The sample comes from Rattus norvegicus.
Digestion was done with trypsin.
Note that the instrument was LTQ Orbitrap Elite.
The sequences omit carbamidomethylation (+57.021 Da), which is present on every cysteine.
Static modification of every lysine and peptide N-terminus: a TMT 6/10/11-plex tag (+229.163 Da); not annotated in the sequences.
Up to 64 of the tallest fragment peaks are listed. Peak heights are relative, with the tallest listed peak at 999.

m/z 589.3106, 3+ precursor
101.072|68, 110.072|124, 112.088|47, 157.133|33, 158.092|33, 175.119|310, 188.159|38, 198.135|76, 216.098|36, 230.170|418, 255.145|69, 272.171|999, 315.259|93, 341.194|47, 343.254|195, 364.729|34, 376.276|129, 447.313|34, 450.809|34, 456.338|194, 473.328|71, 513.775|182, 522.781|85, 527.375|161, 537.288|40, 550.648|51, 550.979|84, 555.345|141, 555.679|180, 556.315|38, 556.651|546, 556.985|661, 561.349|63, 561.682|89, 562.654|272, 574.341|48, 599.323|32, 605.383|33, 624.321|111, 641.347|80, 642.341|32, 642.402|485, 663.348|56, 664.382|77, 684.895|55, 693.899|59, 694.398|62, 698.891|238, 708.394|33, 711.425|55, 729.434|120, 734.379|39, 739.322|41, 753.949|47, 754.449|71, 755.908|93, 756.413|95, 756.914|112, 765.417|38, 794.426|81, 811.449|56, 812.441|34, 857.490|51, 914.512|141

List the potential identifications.
LLADSQGLSGRS[+79.9663]PR
Conf.: almost certain, 99%

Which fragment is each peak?
imm Q	101.072
imm R-NH3	112.088
y1-NH3	158.092
y1	175.119
internal SQ	216.098
tag ion	230.170
y2-NH3	255.145
y2	272.171
a1	315.259
y3-H3PO4	341.194
b1	343.254
b2	456.338
y10-H3PO4^2	513.775
b3	527.375
parent-H3PO4^3	556.651
parent-H3PO4^3 M+1	556.985
y6-H3PO4	641.347
b4	642.402
y13-H3PO4^2	663.348
b11^2	664.382
b12-H3PO4^2	698.891
b5-H2O	711.425
b5	729.434
y6	739.322
y8-H3PO4	811.449
b6	857.490
b7	914.512

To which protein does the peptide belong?
SAM and SH3 domain containing 1 (Sash1, A0A8I6GLI1), residues 869 to 882 (not unique: other genes encoding it, 1).

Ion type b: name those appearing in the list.
b1, b2, b3, b4, b5, b6, b7 and b11.

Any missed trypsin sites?
n = 1; after R11.